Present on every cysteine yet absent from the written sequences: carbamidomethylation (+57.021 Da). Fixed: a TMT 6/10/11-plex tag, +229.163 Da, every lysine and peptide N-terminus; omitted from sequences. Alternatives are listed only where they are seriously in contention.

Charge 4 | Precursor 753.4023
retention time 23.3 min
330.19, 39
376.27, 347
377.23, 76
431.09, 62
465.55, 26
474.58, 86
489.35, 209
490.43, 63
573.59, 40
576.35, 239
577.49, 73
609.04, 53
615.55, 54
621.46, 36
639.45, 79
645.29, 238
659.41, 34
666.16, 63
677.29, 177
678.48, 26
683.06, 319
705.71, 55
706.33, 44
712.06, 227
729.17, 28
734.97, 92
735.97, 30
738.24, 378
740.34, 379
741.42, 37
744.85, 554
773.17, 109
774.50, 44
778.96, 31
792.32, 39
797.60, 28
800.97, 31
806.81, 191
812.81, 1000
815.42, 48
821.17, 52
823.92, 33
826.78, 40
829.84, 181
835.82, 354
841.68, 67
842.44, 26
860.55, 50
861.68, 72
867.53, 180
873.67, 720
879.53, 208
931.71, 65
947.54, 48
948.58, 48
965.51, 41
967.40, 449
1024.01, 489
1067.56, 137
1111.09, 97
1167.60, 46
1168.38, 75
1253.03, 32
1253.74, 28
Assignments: y1 at 376.27, y2 at 489.35, y3 at 576.35, y4 at 677.29, y7 at 965.51, y13++ at 797.60, b14++ at 873.67, b15++ at 931.71, b16++ at 967.40, b17++ at 1024.01, b20++ at 1167.60, y4-H2O at 659.41, y5-NH3 at 774.50, y6-H2O at 860.55, y7-H2O at 947.54, y1 isotope at 377.23, y2 isotope at 490.43, y3 isotope at 577.49, y4 isotope at 678.48
Best hit: VLFRPSDTANSSNQDALSSNTSLK (confident, 99%)
Mods: only the fixed ones
Calculated mass: 3009.5773 Da
Precursor error: +0.9 ppm
Intensity explained: 35%
Bond coverage: 9 of 23
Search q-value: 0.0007
Protein's organism: Homo sapiens
Precursor neutral mass: 3009.580 Da
Residues the ladder does not order: V1-S11, S12-Q14, S18-N20

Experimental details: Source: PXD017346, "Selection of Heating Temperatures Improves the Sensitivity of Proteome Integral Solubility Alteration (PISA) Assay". The sample analysed here came from Homo sapiens. Recorded for this sample: material: cell line lysate. The enzyme used for digestion was trypsin. Recorded with CID fragmentation (instrument: Orbitrap Fusion). Fragment tolerance: 0.5 m/z.